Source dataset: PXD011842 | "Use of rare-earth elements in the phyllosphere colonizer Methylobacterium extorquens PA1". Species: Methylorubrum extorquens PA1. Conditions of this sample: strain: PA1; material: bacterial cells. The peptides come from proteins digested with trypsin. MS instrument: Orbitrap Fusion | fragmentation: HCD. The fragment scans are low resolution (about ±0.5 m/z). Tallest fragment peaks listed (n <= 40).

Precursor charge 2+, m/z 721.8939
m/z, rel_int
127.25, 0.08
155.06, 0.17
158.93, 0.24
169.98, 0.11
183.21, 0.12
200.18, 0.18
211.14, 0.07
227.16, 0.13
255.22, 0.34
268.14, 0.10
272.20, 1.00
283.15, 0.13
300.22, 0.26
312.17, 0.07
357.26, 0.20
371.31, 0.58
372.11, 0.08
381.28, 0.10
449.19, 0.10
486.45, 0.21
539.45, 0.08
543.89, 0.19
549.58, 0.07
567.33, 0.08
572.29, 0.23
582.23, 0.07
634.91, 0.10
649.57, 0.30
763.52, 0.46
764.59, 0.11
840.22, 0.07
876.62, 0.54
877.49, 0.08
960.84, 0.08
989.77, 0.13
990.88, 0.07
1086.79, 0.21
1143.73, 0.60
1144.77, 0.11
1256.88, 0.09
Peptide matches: {"WLGPILNYDPVR": "very strong, 98%"}
Modifications: none
Chemical formula: C69H103N17O17
Monoisotopic mass: 1441.7718 Da
Bond coverage: 9 of 11
Residues whose order the peaks leave open: P10-R12
Marked peaks: 272.20 is a2; 300.22 is b2; 357.26 is b3; 371.31 is y3; 372.11 is y3 M+1; 486.45 is y4; 539.45 is a5; 543.89 is y9(2+); 549.58 is b5-H2O; 567.33 is b5; 649.57 is y5; 763.52 is y6; 764.59 is y6 M+1; 876.62 is y7; 877.49 is y7 M+1; 989.77 is y8; 990.88 is y8 M+1; 1086.79 is y9; 1143.73 is y10; 1144.77 is y10 M+1; 1256.88 is y11